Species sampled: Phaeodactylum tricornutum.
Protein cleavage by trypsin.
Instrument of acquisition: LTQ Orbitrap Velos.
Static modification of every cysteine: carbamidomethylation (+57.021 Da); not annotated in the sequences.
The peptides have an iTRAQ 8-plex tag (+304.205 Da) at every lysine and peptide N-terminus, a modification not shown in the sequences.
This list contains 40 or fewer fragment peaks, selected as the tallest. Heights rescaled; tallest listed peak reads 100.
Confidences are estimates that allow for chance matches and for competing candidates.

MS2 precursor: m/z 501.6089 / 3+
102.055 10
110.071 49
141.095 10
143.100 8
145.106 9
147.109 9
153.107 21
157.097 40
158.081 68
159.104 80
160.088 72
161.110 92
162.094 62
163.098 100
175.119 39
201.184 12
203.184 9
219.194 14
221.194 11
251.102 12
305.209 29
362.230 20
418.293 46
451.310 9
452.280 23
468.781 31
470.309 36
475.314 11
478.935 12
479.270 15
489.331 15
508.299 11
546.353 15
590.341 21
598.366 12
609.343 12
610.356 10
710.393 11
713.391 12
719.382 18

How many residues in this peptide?
The peptide is 11 residues long.

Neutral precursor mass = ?
Multiplying (m/z − 1.00728) by 3 gives a neutral mass of 1501.805 Da.

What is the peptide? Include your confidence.
GIDEADQPVVR [0.99]

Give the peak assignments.
- 102.06: immonium E
- 175.12: y1
- 305.21: cleaved tag
- 362.23: b1
- 470.31: y4
- 475.31: b2
- 590.34: b3
- 598.37: y5
- 713.39: y6
- 719.38: b4

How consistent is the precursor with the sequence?
Calculated m/z: 501.6087; error: +0.4 ppm.

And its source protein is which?
Elongation factor G, mitochondrial (PHATRDRAFT_11189, B7FVU7), residues 319 to 329.

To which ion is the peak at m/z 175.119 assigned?
m/z 175.119 is due to y1, that is, the last residue (R), charge 1+.